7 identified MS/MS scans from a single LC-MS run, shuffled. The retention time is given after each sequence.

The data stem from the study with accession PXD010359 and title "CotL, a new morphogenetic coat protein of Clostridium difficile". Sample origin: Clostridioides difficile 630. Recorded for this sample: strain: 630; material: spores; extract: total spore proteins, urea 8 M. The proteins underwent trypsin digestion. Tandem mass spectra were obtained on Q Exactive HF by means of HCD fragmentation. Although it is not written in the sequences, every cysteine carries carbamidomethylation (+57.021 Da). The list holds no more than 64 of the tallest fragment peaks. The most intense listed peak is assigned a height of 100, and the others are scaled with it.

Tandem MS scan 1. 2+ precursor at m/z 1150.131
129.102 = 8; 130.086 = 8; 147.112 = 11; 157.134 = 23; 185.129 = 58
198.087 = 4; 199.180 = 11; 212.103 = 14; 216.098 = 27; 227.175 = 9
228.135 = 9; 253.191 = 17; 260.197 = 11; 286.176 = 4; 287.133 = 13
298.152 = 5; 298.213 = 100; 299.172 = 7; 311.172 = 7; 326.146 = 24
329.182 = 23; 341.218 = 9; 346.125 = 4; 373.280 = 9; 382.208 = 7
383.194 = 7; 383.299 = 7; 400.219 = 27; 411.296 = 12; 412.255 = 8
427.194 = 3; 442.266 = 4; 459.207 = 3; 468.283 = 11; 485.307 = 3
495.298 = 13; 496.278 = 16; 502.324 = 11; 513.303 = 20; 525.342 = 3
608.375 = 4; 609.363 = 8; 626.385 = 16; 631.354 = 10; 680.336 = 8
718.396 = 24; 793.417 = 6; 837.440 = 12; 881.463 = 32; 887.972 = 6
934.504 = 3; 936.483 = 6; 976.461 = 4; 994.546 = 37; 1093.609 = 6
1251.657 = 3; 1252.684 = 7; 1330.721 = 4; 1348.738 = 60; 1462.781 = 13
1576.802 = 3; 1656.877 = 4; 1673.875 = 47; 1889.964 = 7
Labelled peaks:
mz,ion
147.112,y1 +K
260.197,y2 +L
373.280,y3 +L
502.324,y4 +E
718.396,y6 +SE
881.463,y7 +Y
994.546,y8 +I
1093.609,y9 +V
1348.738,y12 +PTG
1462.781,y13 +N
1673.875,y15 +PN
837.440,y15++
887.972,y16++ +T
185.129,b2 +AL
298.213,b3 +I
411.296,b4 +I
525.342,b5 +N
626.385,b6 +T
129.102,y1-H2O
130.086,y1-NH3
1330.721,y12-H2O
936.483,y17-NH3++
608.375,b6-H2O
609.363,b6-NH3
934.504,b9-NH3
157.134,a2
383.299,a4
198.087,internal-NT-H2O
199.180,internal-LI-CO
212.103,internal-PN
216.098,internal-NT
227.175,internal-LI
228.135,internal-IN
311.172,internal-INT-H2O
326.146,internal-PNN
329.182,internal-INT
341.218,internal-IIN
346.125,internal-SEE
427.194,internal-NTPN
442.266,internal-IINT
459.207,internal-SEEL
468.283,internal-PTGVI
Likeliest peptide: ALIINTPNNPTGVIYSEELLK (99%)
RT: 91.6 min

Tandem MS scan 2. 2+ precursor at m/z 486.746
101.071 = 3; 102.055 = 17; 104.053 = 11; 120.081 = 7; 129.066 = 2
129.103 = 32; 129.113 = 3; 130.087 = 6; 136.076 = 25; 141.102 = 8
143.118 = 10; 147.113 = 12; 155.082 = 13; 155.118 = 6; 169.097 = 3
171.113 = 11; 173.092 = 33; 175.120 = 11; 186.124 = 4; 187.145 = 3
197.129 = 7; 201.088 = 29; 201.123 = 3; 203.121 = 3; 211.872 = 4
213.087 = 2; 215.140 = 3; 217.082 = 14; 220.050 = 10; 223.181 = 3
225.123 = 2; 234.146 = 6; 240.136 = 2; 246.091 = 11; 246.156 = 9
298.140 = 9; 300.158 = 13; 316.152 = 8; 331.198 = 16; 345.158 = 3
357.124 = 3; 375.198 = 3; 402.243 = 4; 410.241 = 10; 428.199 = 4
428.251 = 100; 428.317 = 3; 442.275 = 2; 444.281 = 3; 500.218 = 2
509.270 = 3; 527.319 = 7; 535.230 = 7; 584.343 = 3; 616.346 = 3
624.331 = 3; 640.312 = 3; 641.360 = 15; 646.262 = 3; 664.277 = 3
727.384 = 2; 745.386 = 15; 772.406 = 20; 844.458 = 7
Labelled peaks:
mz,ion
147.113,y1 +K
234.146,y2 +S
331.198,y3 +P
428.251,y4 +P
527.319,y5 +V
641.360,y6 +N
772.406,y7 +M
201.088,b2 +AE
129.103,y1-H2O
130.087,y1-NH3
410.241,y4-H2O
624.331,y6-NH3
173.092,a2
197.129,internal-VP
246.091,internal-MN
345.158,internal-MNV
102.055,E immonium
104.053,M immonium
Likeliest peptide: AEMNVPPSK (99%)
RT: 25.1 min

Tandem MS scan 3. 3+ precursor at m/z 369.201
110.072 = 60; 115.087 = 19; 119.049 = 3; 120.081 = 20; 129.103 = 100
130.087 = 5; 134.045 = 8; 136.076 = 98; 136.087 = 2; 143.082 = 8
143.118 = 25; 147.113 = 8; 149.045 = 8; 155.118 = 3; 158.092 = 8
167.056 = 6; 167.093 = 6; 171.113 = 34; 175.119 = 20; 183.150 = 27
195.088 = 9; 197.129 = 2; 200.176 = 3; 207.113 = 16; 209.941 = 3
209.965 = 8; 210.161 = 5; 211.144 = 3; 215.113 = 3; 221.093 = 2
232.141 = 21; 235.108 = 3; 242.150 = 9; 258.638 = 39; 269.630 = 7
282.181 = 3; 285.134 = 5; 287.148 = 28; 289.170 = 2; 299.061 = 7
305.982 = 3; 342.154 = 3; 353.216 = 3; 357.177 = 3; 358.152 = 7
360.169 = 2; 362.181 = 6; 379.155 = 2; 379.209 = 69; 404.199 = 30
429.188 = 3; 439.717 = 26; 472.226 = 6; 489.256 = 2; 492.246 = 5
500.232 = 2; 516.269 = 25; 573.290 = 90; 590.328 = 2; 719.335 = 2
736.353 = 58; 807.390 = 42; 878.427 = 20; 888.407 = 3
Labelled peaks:
mz,ion
175.119,y1 +R
232.141,y2 +G
379.209,y3 +F
516.269,y4 +H
258.638,y4++
573.290,y5 +G
287.148,y5++
736.353,y6 +Y
807.390,y7 +A
404.199,y7++
878.427,y8 +A
439.717,y8++
489.256,y9++ +V
590.328,b6
158.092,y1-NH3
215.113,y2-NH3
362.181,y3-NH3
360.169,y6-NH3++
210.161,b2-H2O
211.144,b2-NH3
282.181,b3-NH3
353.216,b4-NH3
200.176,a2
115.087,internal-AA-CO
143.082,internal-AA
143.118,internal-VA-CO
167.093,internal-GH-CO
171.113,internal-VA
195.088,internal-GH
207.113,internal-AY-CO
221.093,internal-YG
235.108,internal-AY
242.150,internal-VAA
285.134,internal-HF
342.154,internal-GHF
358.152,internal-YGH
429.188,internal-AYGH
110.072,H immonium
120.081,F immonium
136.076,Y immonium
Likeliest peptide: KVAAYGHFGR (99%)
RT: 19.7 min

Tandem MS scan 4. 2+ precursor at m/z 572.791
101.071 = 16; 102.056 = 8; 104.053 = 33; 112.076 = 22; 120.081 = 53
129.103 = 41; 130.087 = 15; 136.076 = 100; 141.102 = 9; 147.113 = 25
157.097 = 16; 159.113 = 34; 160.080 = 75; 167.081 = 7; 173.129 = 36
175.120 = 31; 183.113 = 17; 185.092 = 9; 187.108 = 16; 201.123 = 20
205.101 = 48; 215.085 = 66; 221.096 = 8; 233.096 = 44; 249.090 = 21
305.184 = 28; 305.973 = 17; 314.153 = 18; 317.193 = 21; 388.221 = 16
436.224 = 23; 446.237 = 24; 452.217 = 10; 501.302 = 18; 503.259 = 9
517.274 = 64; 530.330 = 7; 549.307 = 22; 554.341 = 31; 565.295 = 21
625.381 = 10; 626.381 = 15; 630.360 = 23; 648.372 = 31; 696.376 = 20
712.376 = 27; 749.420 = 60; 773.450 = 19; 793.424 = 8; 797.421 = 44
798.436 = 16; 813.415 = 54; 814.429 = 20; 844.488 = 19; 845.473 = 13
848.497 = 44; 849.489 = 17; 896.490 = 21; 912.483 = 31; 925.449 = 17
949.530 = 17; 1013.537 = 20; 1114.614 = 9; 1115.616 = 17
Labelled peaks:
mz,ion
147.113,y1 +K
305.184,y3 +GT
452.217,y4 +M(ox)
565.295,y5 +L
712.376,y6 +F
813.415,y7 +T
912.483,y8 +V
1013.537,y9 +T
233.096,b2 +MT
129.103,y1-H2O
130.087,y1-NH3
388.221,y4-CH4SO
501.302,y5-CH4SO
648.372,y6-CH4SO
749.420,y7-CH4SO
949.530,y9-CH4SO
215.085,b2-H2O
314.153,b3-H2O
205.101,a2
104.053,M immonium
120.081,F immonium
Likeliest peptide: MTVTFLM(ox)GTK (99%)
RT: 62.1 min

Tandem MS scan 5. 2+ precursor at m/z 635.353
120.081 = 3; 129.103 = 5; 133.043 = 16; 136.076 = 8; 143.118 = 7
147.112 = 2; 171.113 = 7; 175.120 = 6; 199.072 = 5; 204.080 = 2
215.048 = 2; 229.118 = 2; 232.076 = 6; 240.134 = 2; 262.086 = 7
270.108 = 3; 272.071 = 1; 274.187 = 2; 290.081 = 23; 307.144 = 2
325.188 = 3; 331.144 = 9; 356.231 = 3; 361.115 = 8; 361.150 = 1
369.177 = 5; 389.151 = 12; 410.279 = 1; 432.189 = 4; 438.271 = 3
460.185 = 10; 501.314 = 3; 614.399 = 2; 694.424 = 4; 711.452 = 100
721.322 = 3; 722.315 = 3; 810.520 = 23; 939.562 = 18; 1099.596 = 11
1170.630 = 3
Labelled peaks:
mz,ion
175.120,y1 +R
274.187,y2 +V
501.314,y4 +NI
614.399,y5 +L
711.452,y6 +P
356.231,y6++
810.520,y7 +V
939.562,y8 +E
1099.596,y9 +C
1170.630,y10 +A
171.113,b2 +VA
331.144,b3 +C
460.185,b4 +E
694.424,y6-NH3
143.118,a2
432.189,a4
204.080,internal-AC-CO
229.118,internal-EV
232.076,internal-AC
262.086,internal-CE-CO
272.071,internal-CE-H2O
290.081,internal-CE
325.188,internal-PLN
389.151,internal-CEV
438.271,internal-PLNI
133.043,C(cam) immonium
Likeliest peptide: VACEVPLNIVR (99%)
RT: 65.5 min

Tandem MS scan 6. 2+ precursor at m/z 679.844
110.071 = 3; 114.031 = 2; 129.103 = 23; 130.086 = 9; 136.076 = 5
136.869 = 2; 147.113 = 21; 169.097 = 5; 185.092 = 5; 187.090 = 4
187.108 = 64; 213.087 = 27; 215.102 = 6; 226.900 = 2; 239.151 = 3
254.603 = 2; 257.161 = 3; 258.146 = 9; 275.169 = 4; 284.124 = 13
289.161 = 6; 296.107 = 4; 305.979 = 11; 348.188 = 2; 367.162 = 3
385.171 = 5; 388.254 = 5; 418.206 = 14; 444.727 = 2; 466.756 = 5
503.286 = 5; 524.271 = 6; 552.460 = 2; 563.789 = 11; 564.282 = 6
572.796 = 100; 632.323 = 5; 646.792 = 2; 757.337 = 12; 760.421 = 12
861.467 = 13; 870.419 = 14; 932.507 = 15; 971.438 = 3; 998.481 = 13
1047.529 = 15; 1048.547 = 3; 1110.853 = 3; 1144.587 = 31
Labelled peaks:
mz,ion
147.113,y1 +K
275.169,y2 +Q
388.254,y3 +I
503.286,y4 +D
632.323,y5 +E
760.421,y6 +K
861.467,y7 +T
932.507,y8 +A
466.756,y8++
1047.529,y9 +D
524.271,y9++
1144.587,y10 +P
572.796,y10++
215.102,b2 +DV
971.438,b9
129.103,y1-H2O
130.086,y1-NH3
257.161,y2-H2O
258.146,y2-NH3
563.789,y10-H2O++
564.282,y10-NH3++
187.108,a2
185.092,internal-PD-CO
213.087,internal-PD
284.124,internal-PDA
385.171,internal-PDAT
Likeliest peptide: DVPDATKEDIQK (99%)
RT: 25.6 min

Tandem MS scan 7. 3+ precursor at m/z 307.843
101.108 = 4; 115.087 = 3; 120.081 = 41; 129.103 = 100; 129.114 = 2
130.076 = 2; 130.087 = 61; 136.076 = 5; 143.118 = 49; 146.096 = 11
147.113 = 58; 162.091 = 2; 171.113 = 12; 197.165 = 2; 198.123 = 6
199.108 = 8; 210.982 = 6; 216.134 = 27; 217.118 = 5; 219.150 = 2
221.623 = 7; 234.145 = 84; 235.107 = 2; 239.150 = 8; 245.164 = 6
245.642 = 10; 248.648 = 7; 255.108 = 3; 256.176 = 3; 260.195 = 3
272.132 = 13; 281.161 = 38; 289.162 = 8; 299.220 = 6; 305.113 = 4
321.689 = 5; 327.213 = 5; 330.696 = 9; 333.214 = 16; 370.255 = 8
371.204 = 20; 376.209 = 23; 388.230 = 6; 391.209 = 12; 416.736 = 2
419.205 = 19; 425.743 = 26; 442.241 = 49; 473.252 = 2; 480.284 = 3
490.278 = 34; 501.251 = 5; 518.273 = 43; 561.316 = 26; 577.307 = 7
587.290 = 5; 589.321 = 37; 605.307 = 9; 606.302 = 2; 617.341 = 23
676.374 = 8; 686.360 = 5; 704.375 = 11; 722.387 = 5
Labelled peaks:
mz,ion
147.113,y1 +K
234.145,y2 +S
333.214,y3 +V
480.284,y4 +F
199.108,y5+++ +D
376.209,y6++ +R
425.743,y7++ +V
171.113,b2 +AV
327.213,b3 +R
442.241,b4 +D
221.623,b4++
129.103,y1-H2O
130.087,y1-NH3
216.134,y2-H2O
217.118,y2-NH3
416.736,y7-H2O++
143.118,a2
299.220,a3
256.176,internal-VR
371.204,internal-VRD
419.205,internal-RDF
518.273,internal-VRDF
101.108,K immonium
120.081,F immonium
129.114,R immonium
Likeliest peptide: AVRDFVSK (99%)
RT: 22.1 min